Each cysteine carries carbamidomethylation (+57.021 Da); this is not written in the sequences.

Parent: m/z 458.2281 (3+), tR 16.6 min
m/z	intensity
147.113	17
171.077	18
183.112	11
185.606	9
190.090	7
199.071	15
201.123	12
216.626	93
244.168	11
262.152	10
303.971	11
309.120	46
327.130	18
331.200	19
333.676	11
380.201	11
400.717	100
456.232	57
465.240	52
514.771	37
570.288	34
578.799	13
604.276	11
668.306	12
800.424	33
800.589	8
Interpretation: ESQVEPTRDSPK
Certainty: 99%
Alternative assignments: n/a
Monoisotopic mass: 1371.6630 Da
Matched intensity: 60%
Bonds covered: 7 of 11
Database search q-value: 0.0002
Protein's organism: Bos taurus
Neutral mass: 1371.662 Da
Marked peaks:
147.113: y(1)
199.071: b(2)-H2O
244.168: y(2)
327.130: b(3)-H2O
331.200: y(3)
400.717: y(7)++
456.232: y(8)-H2O++
465.240: y(8)++
514.771: y(9)++
570.288: y(10)-NH3++
578.799: y(10)++
800.424: y(7)

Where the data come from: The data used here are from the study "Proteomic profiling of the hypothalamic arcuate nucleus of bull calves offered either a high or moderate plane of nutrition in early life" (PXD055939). Taxonomy: Bos taurus. Sample details: material: hypothalamic arcuate nucleus. The proteins underwent trypsin digestion. MS2 spectra: HCD, acquired on Q Exactive HF.